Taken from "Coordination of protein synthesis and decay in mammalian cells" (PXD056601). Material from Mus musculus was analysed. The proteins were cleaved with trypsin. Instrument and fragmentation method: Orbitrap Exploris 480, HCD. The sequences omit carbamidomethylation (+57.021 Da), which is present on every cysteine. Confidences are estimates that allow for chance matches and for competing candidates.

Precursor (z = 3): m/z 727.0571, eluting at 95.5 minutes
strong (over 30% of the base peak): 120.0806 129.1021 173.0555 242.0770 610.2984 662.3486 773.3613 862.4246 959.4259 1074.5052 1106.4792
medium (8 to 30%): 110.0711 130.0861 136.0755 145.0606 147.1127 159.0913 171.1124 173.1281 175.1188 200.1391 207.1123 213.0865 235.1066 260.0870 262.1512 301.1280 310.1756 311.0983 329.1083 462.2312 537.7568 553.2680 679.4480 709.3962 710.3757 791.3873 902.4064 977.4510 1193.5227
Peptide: IGVAKPLPIDTPDAESIAESR
Estimated confidence: near certain, 99%
Lower-ranked matches: n/a
Mods: none | Chemical formula: C95H159N25O33 | Theoretical neutral mass: 2178.1532 Da | Precursor mass error: -1.7 ppm | Intensity explained: 26% | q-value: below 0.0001 | Organism: Mus musculus
Matched peaks:
175.1188  y1
262.1512  y2
462.2312  y4
662.3486  y6
791.3873  y7
862.4246  y8
977.4510  y9
1074.5052  y10
537.7568  y10(2+)
171.1124  b2
679.4480  b7